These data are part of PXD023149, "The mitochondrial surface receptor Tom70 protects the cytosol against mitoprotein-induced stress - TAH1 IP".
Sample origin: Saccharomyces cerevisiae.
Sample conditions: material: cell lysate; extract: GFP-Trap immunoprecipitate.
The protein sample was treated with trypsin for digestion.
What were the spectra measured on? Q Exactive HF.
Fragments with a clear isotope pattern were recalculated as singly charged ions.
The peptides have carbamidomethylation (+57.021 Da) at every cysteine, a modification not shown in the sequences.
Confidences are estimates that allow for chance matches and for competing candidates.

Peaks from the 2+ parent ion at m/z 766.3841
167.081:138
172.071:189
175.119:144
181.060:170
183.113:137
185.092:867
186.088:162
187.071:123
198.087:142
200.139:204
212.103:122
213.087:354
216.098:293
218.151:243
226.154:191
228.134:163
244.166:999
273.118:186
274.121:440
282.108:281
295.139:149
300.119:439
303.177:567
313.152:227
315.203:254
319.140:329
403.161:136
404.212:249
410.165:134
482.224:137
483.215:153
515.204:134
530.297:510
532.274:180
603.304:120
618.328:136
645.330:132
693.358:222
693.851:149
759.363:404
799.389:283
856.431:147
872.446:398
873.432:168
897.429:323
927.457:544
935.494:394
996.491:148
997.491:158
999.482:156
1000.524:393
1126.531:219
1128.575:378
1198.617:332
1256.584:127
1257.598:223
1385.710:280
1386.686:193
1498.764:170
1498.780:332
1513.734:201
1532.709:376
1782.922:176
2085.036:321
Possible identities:
  NGTSTAAPVTSTEAPK: probable
Elemental formula: C63H106N18O26
Monoisotopic mass: 1530.7526 Da
Mass error: +0.7 ppm
Intensity explained: 16%
Source protein: Covalently-linked cell wall protein 12 (CCW12, Q12127)
Species: Saccharomyces cerevisiae
Measured neutral mass: 1530.754 Da
Order taken from the database: N1-G2, S4-A6, A7-V9, T10-E13, P15-K16
Fragment assignments:
b2	172.071
y2-H2O	226.154
y2	244.166
b3	273.118
y3	315.203
b6-NH3	515.204
b9	799.389
y10	1000.524